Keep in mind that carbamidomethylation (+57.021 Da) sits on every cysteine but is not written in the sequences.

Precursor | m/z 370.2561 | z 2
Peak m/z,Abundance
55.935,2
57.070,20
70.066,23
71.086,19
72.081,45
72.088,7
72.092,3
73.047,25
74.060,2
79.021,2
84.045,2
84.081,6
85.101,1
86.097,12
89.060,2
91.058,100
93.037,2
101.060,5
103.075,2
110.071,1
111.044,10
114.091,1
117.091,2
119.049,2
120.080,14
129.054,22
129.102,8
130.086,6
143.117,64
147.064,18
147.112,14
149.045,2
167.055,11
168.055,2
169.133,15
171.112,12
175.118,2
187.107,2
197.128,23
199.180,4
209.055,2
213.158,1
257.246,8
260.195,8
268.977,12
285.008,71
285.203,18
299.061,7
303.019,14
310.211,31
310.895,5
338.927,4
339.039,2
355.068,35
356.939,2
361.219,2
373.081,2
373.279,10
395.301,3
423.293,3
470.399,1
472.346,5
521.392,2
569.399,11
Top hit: AVPVLIK
Reliability: very high, 98%
Modified residues: none | Elemental formula: C36H66N8O8 | Monoisotopic mass: 738.5004 Da | Matched intensity: 36% | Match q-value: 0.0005 | Protein's organism: Nitrospira moscoviensis | Neutral mass: 738.498 Da | Residues whose order the peaks leave open: A1-V2
Fragment matches:
  143.117 a2
  72.081 imm(V)
  310.211 int. PVL
  70.066 imm(P)
  285.203 y5 2+
  147.112 y1
  86.097 imm(L/I)
  171.112 b2
  569.399 y5
  373.279 y3
  260.195 y2
  129.102 y1-H2O
  84.081 imm(K-NH3)
  130.086 y1-NH3
  472.346 y4
  423.293 int. PVLI

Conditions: Species of origin: Nitrospira moscoviensis. Conditions of this sample: run type: fraction series; strain: M-1; genome: NZ_CP011801.1; material: cells; medium: NOB mineral salts medium with nitrite; setting: membrane bioreactor, steady state; extract: soluble protein fraction, high pH reversed-phase fractionated; fraction: high pH fraction 8. Enzymatic digestion was performed using trypsin. Data acquired on Q Exactive.